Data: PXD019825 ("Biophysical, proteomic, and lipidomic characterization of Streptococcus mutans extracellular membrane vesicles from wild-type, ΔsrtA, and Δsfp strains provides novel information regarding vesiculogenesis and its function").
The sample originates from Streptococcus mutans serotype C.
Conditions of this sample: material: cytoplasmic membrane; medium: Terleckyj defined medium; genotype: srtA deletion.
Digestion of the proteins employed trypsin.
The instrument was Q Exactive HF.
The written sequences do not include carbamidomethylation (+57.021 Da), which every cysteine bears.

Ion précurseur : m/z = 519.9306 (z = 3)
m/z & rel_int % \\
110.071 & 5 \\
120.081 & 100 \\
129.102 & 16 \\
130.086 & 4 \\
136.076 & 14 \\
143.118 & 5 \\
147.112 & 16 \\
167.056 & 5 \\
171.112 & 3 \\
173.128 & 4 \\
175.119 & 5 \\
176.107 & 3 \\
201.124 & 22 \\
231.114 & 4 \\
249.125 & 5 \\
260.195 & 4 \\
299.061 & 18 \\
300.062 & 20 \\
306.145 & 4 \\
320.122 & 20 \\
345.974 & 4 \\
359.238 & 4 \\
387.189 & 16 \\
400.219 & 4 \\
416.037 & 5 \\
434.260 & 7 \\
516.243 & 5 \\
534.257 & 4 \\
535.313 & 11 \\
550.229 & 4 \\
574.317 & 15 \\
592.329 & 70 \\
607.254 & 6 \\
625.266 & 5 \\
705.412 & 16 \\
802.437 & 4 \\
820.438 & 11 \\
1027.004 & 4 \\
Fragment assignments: 120.081 = imm(F), 129.102 = y1-H2O, 130.086 = y1-NH3, 143.118 = internal-GL-CO, 147.112 = y1, 171.112 = internal-GL, 173.128 = internal-SI-CO, 201.124 = internal-SI, 260.195 = y2, 306.145 = internal-FTG, 320.122 = b3, 387.189 = internal-TGLD, 434.260 = y4, 535.313 = y5, 550.229 = b5-H2O, 574.317 = y6-H2O, 592.329 = y6, 607.254 = b6-H2O, 625.266 = b6, 705.412 = y7, 802.437 = y8-H2O, 820.438 = y8
Call: DGFFTGLDIGTSSIK [very strong, 99%]
PTMs: none; Formula: C70H108N16O24; Calculated mass: 1556.7722 Da; Error: -1.5 ppm; Explained intensity: 77%; Cleavages seen: 9 of 14; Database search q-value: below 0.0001; Protein match: Cell division protein FtsA (ftsA, A0AAX1JZP4); Position in protein: 4-18; Measured neutral mass: 1556.770 Da; Order taken from the database: D1-F3, F4-G6